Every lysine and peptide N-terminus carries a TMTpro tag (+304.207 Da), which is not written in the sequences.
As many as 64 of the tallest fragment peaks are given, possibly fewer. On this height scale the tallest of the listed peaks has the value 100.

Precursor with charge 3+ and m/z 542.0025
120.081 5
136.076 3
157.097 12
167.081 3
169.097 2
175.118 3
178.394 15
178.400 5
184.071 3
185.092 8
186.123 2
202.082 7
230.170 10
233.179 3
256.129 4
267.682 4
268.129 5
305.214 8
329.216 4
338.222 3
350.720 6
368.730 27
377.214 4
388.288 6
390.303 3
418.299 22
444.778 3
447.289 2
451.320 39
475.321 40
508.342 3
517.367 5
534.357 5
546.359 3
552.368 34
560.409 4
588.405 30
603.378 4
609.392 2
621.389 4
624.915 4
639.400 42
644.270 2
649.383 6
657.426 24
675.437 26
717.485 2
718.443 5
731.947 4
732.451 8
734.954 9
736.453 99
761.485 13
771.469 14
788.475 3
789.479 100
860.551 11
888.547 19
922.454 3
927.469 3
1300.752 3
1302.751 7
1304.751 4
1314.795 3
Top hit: LGLSNVPSTK
Assignment confidence: 99%
Elemental formula: C60[13C]14H128N14[15N]4O21
Monoisotopic mass: 1622.9853 Da
Intensity explained: 79%
Bond coverage: 9 of 9
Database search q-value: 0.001
Fragment ions: 789.479 -> b(5), 736.453 -> y(4), 639.400 -> y(3), 475.321 -> b(2), 451.320 -> y(1), 552.368 -> y(2), 588.405 -> b(3), 368.730 -> y(4)(2+), 675.437 -> b(4), 657.426 -> b(4)-H2O, 418.299 -> b(1), 888.547 -> b(6), 771.469 -> b(5)-H2O, 761.485 -> a(5), 157.097 -> internal PS-CO, 860.551 -> a(6), 185.092 -> internal PS, 305.214 -> intact tag, 202.082 -> internal SN, 718.443 -> y(4)-H2O, 534.357 -> y(2)-H2O, 621.389 -> y(3)-H2O, 560.409 -> a(3), 267.682 -> y(2)-H2O(2+), 167.081 -> internal PS-H2O, 184.071 -> internal SN-H2O, 390.303 -> a(1)

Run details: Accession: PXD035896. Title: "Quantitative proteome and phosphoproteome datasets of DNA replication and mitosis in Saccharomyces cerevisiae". Species of origin: Saccharomyces cerevisiae. The protease used was trypsin. Note that fragmentation was by HCD.